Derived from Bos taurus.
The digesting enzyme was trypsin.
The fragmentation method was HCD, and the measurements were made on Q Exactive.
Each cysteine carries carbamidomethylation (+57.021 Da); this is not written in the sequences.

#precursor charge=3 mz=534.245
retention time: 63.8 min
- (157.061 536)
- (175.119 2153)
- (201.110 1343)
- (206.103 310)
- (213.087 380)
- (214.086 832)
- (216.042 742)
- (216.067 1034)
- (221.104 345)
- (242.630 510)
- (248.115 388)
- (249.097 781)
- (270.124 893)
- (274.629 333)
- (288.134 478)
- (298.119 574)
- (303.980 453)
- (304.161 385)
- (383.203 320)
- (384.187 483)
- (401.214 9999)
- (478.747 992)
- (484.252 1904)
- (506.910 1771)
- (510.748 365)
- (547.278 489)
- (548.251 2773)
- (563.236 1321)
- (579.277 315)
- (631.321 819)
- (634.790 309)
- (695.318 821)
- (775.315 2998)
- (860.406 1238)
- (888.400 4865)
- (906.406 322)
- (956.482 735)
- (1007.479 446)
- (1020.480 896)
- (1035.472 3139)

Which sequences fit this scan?
EWQHPDLFM(ox)PER
Conf.: high, 99%

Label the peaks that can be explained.
175.119 y1
201.110 y3^2+
213.087 internal PD
242.630 y4-CH4SO^2+
274.629 y4^2+
288.134 a2
298.119 b2-H2O
304.161 y2
383.203 y3-H2O
384.187 y3-NH3
401.214 y3
478.747 y8-CH4SO^2+
484.252 y4-CH4SO
510.748 y8^2+
547.278 y9-CH4SO^2+
548.251 y4
563.236 b4-H2O
579.277 y9^2+
631.321 y5-CH4SO
634.790 y10-NH3^2+
695.318 y5
775.315 b6-H2O
888.400 b7-H2O
906.406 b7
956.482 y8-CH4SO
1020.480 y8
1035.472 b8-H2O

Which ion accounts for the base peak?
The ion at m/z 401.214 is y3, corresponding to the last 3 residues (PER), charge 1+.